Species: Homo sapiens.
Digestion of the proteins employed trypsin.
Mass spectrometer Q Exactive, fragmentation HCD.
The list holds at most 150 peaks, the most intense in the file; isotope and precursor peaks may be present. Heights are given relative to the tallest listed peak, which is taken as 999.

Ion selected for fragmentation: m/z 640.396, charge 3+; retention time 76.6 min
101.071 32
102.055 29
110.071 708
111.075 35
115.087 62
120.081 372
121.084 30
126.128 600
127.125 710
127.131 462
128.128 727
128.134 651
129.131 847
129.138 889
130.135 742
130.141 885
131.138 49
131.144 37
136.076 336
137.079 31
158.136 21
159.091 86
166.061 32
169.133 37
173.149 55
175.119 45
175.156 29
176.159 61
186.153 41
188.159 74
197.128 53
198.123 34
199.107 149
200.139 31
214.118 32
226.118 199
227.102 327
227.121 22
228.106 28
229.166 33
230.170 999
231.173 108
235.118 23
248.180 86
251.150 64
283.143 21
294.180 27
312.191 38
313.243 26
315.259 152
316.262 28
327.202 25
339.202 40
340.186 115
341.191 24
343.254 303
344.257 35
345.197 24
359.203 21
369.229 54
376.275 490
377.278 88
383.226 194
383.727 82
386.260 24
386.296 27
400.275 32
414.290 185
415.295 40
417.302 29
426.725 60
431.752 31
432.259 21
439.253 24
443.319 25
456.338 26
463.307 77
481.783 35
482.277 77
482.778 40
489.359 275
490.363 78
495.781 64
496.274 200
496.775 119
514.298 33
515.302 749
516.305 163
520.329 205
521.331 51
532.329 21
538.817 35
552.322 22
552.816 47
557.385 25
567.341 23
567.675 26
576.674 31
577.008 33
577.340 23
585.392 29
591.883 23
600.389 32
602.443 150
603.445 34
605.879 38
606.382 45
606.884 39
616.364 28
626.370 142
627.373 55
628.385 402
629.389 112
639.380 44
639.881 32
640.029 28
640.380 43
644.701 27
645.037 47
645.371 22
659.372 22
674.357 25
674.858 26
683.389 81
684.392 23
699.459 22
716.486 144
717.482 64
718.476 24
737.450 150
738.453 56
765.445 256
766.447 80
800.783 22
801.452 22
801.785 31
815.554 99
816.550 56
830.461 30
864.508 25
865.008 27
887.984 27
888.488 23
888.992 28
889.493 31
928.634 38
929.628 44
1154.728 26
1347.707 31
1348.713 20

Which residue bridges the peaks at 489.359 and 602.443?
The separation is 113.084, consistent with leucine or isoleucine (L/I) at residue mass 113.084.

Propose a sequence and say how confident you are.
1) (tmt)-IGDLHPQ(deam)IVNLLK(tmt) - 0.95

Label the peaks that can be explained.
376.275 [y1 +K(tmt)], 489.359 [y2 +L], 602.443 [y3 +L], 716.486 [y4 +N], 815.554 [y5 +V], 928.634 [y6 +I], 1154.728 [y8 +PQ(deam)], 343.254 [b1 +(tmt)-I], 400.275 [b2 +G], 515.302 [b3 +D], 628.385 [b4 +L], 765.445 [b5 +H], 383.226 [b5++], 431.752 [b6++ +P], 496.274 [b7++ +Q(deam)], 552.816 [b8++ +I], 659.372 [b10++ +VN], 699.459 [y4-NH3], 315.259 [a1], 600.389 [a4], 737.450 [a5], 199.107 [int. PQ(deam)-CO], 214.118 [int. VN], 227.102 [int. PQ(deam)], 235.118 [int. HP], 251.150 [int. LH], 327.202 [int. IVN], 340.186 [int. PQ(deam)I], 439.253 [int. PQ(deam)IV], 110.071 [Imm-H], 230.170 [cleaved tag], 126.128 [reporter ion], 127.125 [reporter ion], 127.131 [reporter ion], 128.128 [reporter ion], 128.134 [reporter ion], 129.131 [reporter ion], 129.138 [reporter ion], 130.135 [reporter ion], 130.141 [reporter ion], 131.138 [reporter ion], 131.144 [reporter ion], 111.075 [Imm-H isotope], 228.106 [int. PQ(deam) isotope], 231.173 [cleaved tag isotope], 316.262 [a1 isotope], 341.191 [int. PQ(deam)I isotope], 344.257 [b1 isotope], 377.278 [y1 isotope], 383.727 [b5++ isotope], 490.363 [y2 isotope], 496.775 [b7++ isotope], 516.305 [b3 isotope], 603.445 [y3 isotope], 629.389 [b4 isotope], 738.453 [a5 isotope], 766.447 [b5 isotope]

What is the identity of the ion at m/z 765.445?
The ion b5 gives the peak at m/z 765.445; it corresponds to the first 5 residues (IGDLH), charge 1+.